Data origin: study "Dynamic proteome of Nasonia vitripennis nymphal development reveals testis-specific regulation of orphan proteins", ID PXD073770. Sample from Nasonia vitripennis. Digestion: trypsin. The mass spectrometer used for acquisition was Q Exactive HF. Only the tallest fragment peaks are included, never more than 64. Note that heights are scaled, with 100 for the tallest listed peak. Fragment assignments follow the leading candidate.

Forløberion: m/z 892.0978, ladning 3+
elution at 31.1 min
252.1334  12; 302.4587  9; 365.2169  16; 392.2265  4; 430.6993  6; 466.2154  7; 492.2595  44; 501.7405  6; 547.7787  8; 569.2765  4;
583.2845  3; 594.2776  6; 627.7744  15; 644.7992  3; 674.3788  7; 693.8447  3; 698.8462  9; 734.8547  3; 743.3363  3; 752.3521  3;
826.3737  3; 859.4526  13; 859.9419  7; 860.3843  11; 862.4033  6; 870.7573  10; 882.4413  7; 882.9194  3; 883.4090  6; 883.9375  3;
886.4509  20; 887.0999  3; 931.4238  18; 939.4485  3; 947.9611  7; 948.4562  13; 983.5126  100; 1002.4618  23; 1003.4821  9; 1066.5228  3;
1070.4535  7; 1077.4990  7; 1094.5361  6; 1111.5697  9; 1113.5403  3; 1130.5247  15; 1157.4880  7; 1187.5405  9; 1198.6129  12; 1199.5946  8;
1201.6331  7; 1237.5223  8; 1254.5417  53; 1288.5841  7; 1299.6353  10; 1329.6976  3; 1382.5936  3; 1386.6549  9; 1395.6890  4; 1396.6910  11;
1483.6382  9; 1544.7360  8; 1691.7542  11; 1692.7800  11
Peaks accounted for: 674.3788 y5 | 886.4509 y7 +PD | 983.5126 y8 +P | 492.2595 y8++ | 1111.5697 y9 +Q | 1198.6129 y10 +S | 1299.6353 y11 +T | 1386.6549 y12 +S | 693.8447 y12++ | 1544.7360 y14 +GT | 860.3843 b7 | 430.6993 b7++ | 931.4238 b8 +A | 466.2154 b8++ | 1002.4618 b9 +A | 501.7405 b9++ | 1130.5247 b10 +Q | 1187.5405 b11 +G | 594.2776 b11++ | 1288.5841 b12 +T | 644.7992 b12++ | 1691.7542 b16 | 1094.5361 y9-NH3 | 547.7787 y9-NH3++ | 1066.5228 b10-CH4SO | 870.7573 precursor-CH4SO+++
Match: NAREEM[+15.9949]LAAQGTSTSQPPDELKER
Reliability: 99%
Modified residues: oxidation on M6; Calculated mass: 2673.2664 Da; Error: +1.9 ppm; Share of listed intensity explained: 55%; Observed mass: 2673.272 Da; Residues the ladder does not order: N1-L7, P18-D19, E20-R24